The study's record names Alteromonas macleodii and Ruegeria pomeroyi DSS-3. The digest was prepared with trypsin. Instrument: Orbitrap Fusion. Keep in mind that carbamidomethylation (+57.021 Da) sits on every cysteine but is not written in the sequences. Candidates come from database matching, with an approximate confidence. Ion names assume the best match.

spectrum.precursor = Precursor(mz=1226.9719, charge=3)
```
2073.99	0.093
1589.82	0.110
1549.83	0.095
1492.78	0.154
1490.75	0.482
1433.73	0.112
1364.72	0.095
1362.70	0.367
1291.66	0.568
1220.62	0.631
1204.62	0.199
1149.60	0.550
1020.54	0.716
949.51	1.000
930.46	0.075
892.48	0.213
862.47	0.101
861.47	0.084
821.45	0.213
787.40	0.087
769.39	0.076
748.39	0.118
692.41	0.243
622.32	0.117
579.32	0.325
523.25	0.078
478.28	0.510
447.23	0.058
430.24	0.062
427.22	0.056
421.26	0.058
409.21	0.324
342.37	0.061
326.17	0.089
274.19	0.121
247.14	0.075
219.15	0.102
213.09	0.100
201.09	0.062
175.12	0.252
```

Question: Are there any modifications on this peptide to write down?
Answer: None to report.

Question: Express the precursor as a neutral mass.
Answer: 3677.894 Da, found by subtracting 1.00728 from the m/z and multiplying the difference by 3.

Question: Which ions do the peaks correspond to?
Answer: y1 = 175.12, int(AE) = 201.09, int(PD) = 213.09, a2 = 219.15, b2 = 247.14, y2 = 274.19, int(PDL) = 326.17, y3 = 421.26, int(PDLT) = 427.22, b4 = 447.23, y4 = 478.28, y5 = 579.32, y6 = 692.41, b7 = 748.39, y7 = 821.45, b8 = 861.47, y8 = 892.48, y9 = 949.51, y10 = 1020.54, y11 = 1149.60, b11 = 1204.62, y12 = 1220.62, y13 = 1291.66, y14 = 1362.70, y15 = 1433.73, y16 = 1490.75, b14 = 1549.83, y17 = 1589.82

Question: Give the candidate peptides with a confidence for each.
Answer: FVAESTLLSQQFVVNPDLTVGAAAAEAGAEITGFVR, very strong, 99%

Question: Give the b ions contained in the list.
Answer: b2, b4, b7, b8, b11 and b14.

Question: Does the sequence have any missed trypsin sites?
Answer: None were missed.